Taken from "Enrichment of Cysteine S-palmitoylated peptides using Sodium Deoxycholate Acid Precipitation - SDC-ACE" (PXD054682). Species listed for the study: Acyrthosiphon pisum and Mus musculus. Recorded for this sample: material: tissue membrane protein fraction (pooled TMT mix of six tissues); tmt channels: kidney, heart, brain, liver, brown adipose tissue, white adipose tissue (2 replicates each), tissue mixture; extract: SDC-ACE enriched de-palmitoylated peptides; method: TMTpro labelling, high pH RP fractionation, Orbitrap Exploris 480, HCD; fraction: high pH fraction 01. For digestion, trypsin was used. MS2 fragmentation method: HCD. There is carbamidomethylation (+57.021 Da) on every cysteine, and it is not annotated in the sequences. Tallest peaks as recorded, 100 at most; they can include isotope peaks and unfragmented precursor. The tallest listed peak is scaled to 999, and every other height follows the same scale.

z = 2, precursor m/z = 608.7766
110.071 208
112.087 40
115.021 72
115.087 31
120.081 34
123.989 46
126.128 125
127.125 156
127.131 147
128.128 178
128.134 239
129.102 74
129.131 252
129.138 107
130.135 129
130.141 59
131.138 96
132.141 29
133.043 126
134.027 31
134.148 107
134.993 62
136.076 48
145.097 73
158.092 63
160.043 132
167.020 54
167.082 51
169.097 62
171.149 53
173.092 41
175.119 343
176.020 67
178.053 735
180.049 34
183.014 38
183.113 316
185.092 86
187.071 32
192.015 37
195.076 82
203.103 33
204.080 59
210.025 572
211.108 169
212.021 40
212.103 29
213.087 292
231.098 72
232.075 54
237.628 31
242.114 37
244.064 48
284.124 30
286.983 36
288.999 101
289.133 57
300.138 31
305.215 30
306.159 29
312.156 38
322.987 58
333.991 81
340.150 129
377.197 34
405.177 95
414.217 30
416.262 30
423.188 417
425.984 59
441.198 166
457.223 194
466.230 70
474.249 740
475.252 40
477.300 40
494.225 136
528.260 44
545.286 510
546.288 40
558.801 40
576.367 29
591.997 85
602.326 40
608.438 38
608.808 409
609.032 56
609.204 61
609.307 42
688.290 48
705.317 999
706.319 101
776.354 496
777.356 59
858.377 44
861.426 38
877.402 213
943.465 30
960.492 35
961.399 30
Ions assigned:
y1 +R	175.119
y2 +M	306.159
y3 +A	377.197
y4 +P	474.249
y5 +A	545.286
y6 +C	705.317
y7 +A	776.354
y8 +T	877.402
b2 +[-17.0265]-QV	211.108
b3 +E	340.150
b4 +T	441.198
y1-NH3	158.092
y2-NH3	289.133
y4-NH3	457.223
y5-NH3	528.260
y6-NH3	688.290
b4-H2O	423.188
b5-H2O	494.225
a2	183.113
a3	312.156
internal TA-CO	145.097
internal AP	169.097
internal TA	173.092
internal ET-CO	203.103
internal AC-CO	204.080
internal ET-H2O	213.087
internal ET	231.098
internal AC	232.075
internal PAM	300.138
imm R-NH3	112.087
imm C(cam)	133.043
y4 13C	475.252
y5 13C	546.288
y6 13C	706.319
y7 13C	777.356
Sequence: [-17.0265]-QVETACAPAMR (0.99)
Mods: cyclisation to pyroglutamate on the N-terminus
Molecular formula: C49H81N15O17S2
Theoretical neutral mass: 1215.5376 Da
Error: +0.8 ppm
Share of listed intensity explained: 51%
Bond coverage: 9 of 10
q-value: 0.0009
Species: Mus musculus
Neutral mass: 1215.539 Da
Order not fixed by the main ion series: Q1-V2